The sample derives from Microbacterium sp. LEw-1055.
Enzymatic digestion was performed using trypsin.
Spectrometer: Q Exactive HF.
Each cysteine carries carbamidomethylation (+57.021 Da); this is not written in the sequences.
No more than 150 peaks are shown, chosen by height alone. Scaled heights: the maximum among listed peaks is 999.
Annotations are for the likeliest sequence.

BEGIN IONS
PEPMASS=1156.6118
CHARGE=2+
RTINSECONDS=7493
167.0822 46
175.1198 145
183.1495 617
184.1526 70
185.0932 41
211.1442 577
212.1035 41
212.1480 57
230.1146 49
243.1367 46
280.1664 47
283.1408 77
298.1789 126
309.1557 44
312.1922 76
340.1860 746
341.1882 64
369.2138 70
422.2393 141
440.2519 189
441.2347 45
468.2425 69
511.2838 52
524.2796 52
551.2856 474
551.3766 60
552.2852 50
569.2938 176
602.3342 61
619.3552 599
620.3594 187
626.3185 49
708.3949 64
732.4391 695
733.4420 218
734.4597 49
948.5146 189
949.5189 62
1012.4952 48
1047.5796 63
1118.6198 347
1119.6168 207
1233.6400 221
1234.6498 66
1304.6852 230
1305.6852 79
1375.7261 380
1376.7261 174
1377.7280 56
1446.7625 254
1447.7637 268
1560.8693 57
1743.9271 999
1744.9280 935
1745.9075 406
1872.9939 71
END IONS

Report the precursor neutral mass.
It comes to 2311.209 Da, via (m/z − 1.00728) × 2.

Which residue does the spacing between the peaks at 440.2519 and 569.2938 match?
The difference is 129.0419, which corresponds to glutamate (E), residue mass 129.0426.

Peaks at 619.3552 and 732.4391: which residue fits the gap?
Between the peaks lies a gap of 113.0839, matching leucine or isoleucine (L/I), for which the residue mass is 113.0841.

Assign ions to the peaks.
y17 (1743.93) | y17 iso1 (1744.93) | internal PLE (340.19) | y6 (732.44) | internal PL-CO (183.15) | y5 (619.36) | internal PL (211.14) | b6-H2O (551.29) | y13 (1375.73) | y10 (1118.62) | y14 iso1 (1447.76) | y14 (1446.76) | y12 (1304.69) | y11 (1233.64) | y6 iso1 (733.44) | y10 iso1 (1119.62) | b5 (440.25) | y8 (948.51) | y5 iso1 (620.36) | b6 (569.29) | y13 iso1 (1376.73) | y1 (175.12) | b5-H2O (422.24) | internal PSL (298.18) | y12 iso1 (1305.69) | internal TPL (312.19) | y18 (1872.99) | internal PSLA (369.21) | internal PL-CO iso1 (184.15) | y11 iso1 (1234.65) | internal PLE iso1 (341.19) | y9 (1047.58) | y8 iso1 (949.52) | y5-NH3 (602.33) | internal PL iso1 (212.15) | y13 iso2 (1377.73) | internal PSLAAA (511.28) | b6-H2O iso1 (552.29) | b3 (230.11) | internal PSL-H2O (280.17) | internal PS-H2O (167.08) | internal TPLE (441.23) | b4-H2O (309.16) | b3-H2O (212.10) | internal PS (185.09)

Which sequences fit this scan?
GATPLEPSLAAADAVTDIPSFLR
Match probability: 99%
Not ruled out: none

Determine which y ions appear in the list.
y1, y5, y6, y8, y9, y10, y11, y12, y13, y14, y17 and y18.

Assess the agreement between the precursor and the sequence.
With a calculated m/z of 1156.6103, the error comes to +1.3 ppm.

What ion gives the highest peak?
m/z 1743.9271 is due to y17, that is, the last 17 residues (PSLAAADAVTDIPSFLR), charge 1+.

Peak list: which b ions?
b3, b5 and b6.